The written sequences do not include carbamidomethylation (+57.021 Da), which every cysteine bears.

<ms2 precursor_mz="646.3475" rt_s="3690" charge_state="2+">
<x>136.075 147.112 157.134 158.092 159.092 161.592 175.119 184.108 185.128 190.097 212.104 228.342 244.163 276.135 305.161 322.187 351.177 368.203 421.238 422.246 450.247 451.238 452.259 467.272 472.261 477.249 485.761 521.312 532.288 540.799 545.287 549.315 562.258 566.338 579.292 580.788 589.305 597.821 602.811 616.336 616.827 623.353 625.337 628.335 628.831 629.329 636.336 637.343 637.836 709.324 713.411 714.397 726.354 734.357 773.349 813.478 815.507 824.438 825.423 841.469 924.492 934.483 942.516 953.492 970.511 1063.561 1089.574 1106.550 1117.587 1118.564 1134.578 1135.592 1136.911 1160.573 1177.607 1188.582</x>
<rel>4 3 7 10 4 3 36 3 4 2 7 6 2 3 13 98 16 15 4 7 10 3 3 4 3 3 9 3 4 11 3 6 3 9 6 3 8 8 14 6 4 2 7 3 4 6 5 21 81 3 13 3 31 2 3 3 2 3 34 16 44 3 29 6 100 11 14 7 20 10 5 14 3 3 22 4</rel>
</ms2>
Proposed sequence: PNRVVFQEFR, very high, 99%
Calculated mass: 1290.6833 Da; Precursor mass error: -2.2 ppm; Share of listed intensity explained: 80%; Backbone bonds with an ion: 9 of 9; Neutral mass: 1290.680 Da; Peptide ends: one end was not made by the enzyme
Fragment ions:
* 970.511 = b8
* 322.187 = y2
* 637.836 = prec-NH3++
* 924.492 = y7
* 175.119 = y1
* 825.423 = y6
* 726.354 = y5
* 942.516 = a8
* 1177.607 = y9-NH3
* 637.343 = prec-H2O++
* 1117.587 = b9
* 351.177 = b3-NH3
* 841.469 = b7
* 368.203 = b3
* 305.161 = y2-NH3
* 713.411 = b6
* 540.799 = y8++
* 1063.561 = y8-NH3
* 158.092 = y1-NH3
* 450.247 = b4-NH3
* 566.338 = b5
* 485.761 = b8++
* 597.821 = y9++
* 589.305 = y9-NH3++
* 212.104 = b2
* 579.292 = y4
* 953.492 = b8-NH3
* 549.315 = b5-NH3
* 467.272 = b4
* 532.288 = y8-NH3++
* 421.238 = b7++
* 813.478 = a7
* 276.135 = FQ internal
* 562.258 = y4-NH3
* 184.108 = a2
* 477.249 = b8-NH3++
* 824.438 = b7-NH3
* 709.324 = y5-NH3

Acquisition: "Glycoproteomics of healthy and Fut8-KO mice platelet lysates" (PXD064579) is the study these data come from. Sample: Mus musculus. Sample details: material: platelet lysate; extract: HILIC glycopeptide enrichment of tryptic peptides. The proteins were cleaved with trypsin. The spectra come from Orbitrap Exploris 480, and fragmentation was by HCD.